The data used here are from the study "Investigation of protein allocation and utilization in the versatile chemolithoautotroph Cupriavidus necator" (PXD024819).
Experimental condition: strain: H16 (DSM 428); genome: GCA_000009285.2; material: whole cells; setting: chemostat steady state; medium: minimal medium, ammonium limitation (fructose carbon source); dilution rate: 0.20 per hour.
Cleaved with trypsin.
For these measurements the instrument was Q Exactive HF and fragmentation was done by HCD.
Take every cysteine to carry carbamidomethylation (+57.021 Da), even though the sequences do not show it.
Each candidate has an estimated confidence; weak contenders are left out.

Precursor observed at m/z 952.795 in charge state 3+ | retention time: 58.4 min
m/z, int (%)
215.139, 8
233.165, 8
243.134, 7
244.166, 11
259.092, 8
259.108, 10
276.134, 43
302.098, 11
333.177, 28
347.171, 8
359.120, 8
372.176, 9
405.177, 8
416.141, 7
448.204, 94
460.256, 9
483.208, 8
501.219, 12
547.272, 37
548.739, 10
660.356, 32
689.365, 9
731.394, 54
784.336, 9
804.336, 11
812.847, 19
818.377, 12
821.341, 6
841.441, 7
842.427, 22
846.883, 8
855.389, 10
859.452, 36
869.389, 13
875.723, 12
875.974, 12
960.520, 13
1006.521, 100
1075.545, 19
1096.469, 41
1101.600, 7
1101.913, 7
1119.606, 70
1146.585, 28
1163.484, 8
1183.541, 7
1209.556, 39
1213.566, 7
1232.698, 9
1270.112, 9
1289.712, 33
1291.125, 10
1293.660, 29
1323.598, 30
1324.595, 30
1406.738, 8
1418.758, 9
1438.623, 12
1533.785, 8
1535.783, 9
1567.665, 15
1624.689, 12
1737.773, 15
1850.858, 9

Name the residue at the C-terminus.
K = lysine.

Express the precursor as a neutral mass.
It comes to 2855.363 Da, via (m/z − 1.00728) × 3.

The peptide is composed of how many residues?
24 residues long.

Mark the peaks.
m/z 259.108: b2-NH3
m/z 276.134: b2
m/z 302.098: internal N[Deamidated]EG
m/z 333.177: y3
m/z 347.171: internal FQA
m/z 359.120: internal NN[Deamidated]E
m/z 405.177: b3
m/z 416.141: internal NN[Deamidated]EG
m/z 448.204: y4
m/z 460.256: internal LFQA
m/z 547.272: y5
m/z 548.739: b8^2
m/z 660.356: y6
m/z 731.394: y7
m/z 784.336: b12^2
m/z 804.336: b13-NH3^2
m/z 812.847: b13^2
m/z 818.377: b6
m/z 841.441: y8-H2O
m/z 842.427: y8-NH3
m/z 859.452: y8
m/z 869.389: b14^2
m/z 1006.521: y9
m/z 1096.469: b8
m/z 1101.600: y10-H2O
m/z 1119.606: y10
m/z 1209.556: b9
m/z 1232.698: y11
m/z 1289.712: y12
m/z 1291.125: b22^2
m/z 1323.598: b10
m/z 1324.595: b10+i
m/z 1418.758: y13
m/z 1438.623: b11
m/z 1533.785: y14
m/z 1567.665: b12
m/z 1624.689: b13
m/z 1737.773: b14
m/z 1850.858: b15

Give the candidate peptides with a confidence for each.
FQEQERYDINN[Deamidated]EGLLFQALVN[Deamidated]GEK - highly likely; else FQEQERYDIN[Deamidated]NEGLLFQALVN[Deamidated]GEK - less likely

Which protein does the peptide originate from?
DUF1488 domain-containing protein (H16_A1365, Q0KBX0), residues 5 to 28.

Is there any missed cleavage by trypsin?
Yes; the enzyme missed 1, after R6.